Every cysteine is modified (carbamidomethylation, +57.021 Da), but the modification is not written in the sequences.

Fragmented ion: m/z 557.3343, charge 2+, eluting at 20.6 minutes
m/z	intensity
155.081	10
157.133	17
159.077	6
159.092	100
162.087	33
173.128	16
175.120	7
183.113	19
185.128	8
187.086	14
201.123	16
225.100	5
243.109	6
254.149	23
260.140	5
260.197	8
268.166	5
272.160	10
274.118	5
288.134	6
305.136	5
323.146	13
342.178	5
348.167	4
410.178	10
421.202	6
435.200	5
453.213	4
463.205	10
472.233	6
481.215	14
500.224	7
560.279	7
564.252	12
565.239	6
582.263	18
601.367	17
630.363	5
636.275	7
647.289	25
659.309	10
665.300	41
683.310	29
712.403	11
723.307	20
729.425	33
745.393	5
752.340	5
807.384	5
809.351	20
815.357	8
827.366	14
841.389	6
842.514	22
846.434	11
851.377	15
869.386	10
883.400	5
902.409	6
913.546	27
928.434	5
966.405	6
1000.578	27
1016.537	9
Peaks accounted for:
* 173.128 = a2
* 183.113 = b2-H2O
* 201.123 = b2
* 254.149 = b3-H2O
* 260.197 = y2
* 272.160 = b3
* 342.178 = internal NQV
* 601.367 = y5
* 712.403 = y6-NH3
* 729.425 = y6
* 842.514 = y7
* 913.546 = y8
* 1000.578 = y9
Matches:
- LSALQNQVIK - confident
Theoretical neutral mass: 1112.6554 Da; Explained intensity: 27%; Bond coverage: 6 of 9; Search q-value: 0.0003; Measured neutral mass: 1112.654 Da; Residues whose order the peaks leave open: N6-V8, I9-K10

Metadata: Material from Nicotiana benthamiana was analysed. The sample: material: leaf; treatment: biotin labelling; time: 2 h; extract: streptavidin enrichment of biotinylated proteins. Digestion protease: trypsin. Which instrument and fragmentation? Q Exactive and HCD.